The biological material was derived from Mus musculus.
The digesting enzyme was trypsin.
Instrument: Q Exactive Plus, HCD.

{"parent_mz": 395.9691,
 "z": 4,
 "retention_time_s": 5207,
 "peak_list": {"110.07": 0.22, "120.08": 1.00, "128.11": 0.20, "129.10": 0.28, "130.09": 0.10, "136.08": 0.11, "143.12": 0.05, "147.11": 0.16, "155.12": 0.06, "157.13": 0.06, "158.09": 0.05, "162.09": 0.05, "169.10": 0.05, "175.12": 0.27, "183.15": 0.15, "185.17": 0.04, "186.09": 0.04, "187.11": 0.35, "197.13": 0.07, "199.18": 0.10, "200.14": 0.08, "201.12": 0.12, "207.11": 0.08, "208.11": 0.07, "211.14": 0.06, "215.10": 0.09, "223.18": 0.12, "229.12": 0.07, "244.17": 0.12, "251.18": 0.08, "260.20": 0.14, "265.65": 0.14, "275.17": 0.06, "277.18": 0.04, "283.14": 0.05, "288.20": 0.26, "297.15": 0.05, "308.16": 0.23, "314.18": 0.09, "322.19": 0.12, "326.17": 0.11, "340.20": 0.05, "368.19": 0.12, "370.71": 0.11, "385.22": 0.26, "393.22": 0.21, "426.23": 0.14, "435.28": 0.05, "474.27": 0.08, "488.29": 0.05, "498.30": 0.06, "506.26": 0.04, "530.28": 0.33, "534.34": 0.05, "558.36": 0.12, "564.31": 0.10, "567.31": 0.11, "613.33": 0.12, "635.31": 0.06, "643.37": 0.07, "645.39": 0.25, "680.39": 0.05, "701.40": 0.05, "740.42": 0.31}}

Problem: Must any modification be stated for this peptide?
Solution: No.

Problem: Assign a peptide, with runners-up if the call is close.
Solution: KNAALDVEPIHAFR - confident

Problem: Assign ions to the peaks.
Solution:
immonium H: 110.07
immonium F: 120.08
y1-NH3: 158.09
y1: 175.12
int PI-CO: 183.15
int NA: 186.09
int DV-CO: 187.11
int LD-CO: 201.12
int PI: 211.14
int DV: 215.10
int LD: 229.12
y4²⁺: 265.65
b3-NH3: 297.15
int VEP-H2O: 308.16
b3: 314.18
y2: 322.19
int VEP: 326.17
b4-NH3: 368.19
y6²⁺: 370.71
b4: 385.22
y3: 393.22
y7-H2O²⁺: 426.23
b5: 498.30
y4: 530.28
b6: 613.33
y5: 643.37
y6: 740.42

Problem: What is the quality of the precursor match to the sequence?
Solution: The theoretical value, m/z 395.9690, yields a relative error of +0.1 ppm.

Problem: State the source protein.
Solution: Striatin-4 (Strn4, P58404), residues 482 to 495.